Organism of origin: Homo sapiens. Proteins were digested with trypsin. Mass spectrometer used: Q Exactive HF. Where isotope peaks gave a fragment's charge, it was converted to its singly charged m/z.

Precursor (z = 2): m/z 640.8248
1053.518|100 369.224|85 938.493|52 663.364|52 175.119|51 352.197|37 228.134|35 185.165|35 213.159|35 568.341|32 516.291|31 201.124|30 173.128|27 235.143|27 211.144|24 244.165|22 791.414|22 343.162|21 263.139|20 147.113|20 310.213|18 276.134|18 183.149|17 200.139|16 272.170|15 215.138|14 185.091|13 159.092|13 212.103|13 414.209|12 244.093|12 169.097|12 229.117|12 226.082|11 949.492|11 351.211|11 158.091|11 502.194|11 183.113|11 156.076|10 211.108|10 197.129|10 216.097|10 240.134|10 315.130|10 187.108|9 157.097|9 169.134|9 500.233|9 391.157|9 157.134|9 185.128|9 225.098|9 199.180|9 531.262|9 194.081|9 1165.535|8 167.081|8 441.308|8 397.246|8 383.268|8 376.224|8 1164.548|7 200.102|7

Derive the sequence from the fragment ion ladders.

Taking the precursor at m/z 640.8248 with its charge of 2+, we get a neutral mass of 1279.635 Da.

y ions in order from the C-terminus, measured from water plus a proton (19.018):
y1 175.119: +156.101 = R
y2 272.170: +97.051 = P
y3 369.224: +97.054 = P
y4 516.291: +147.067 = F
y5 663.364: +147.073 = F
y6 791.414: +128.050 = Q
y7 938.493: +147.079 = F
y8 1053.518: +115.025 = D
The gap from the last y ion to the whole peptide (MH+) is 227.12, which corresponds to possibly A + R, or L/I + N, or Q + V

Stepping through the b ions from the N-terminus, beginning from a proton (1.007):
b2 228.134: +227.127 = possibly A + R, or L/I + N, or Q + V
b3 343.162: +115.028 = D

So far the sequence reads [227.127]DFQFFPPR, with masses in place of the unread parts.

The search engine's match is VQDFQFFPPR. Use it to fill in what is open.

227.127 = VQ (calculated 227.127)
Total: 1279.635 Da calculated, 1279.635 Da from the precursor.

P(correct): 99%
Annotation: 175.119 is y1; 272.170 is y2; 369.224 is y3; 516.291 is y4; 663.364 is y5; 791.414 is y6; 938.493 is y7; 1053.518 is y8; 228.134 is b2; 343.162 is b3; 158.091 is y1-NH3; 351.211 is y3-H2O; 352.197 is y3-NH3; 1164.548 is y9-NH3; 211.108 is b2-NH3; 200.139 is a2; 216.097 is internal QD-CO; 244.093 is internal QD; 276.134 is internal FQ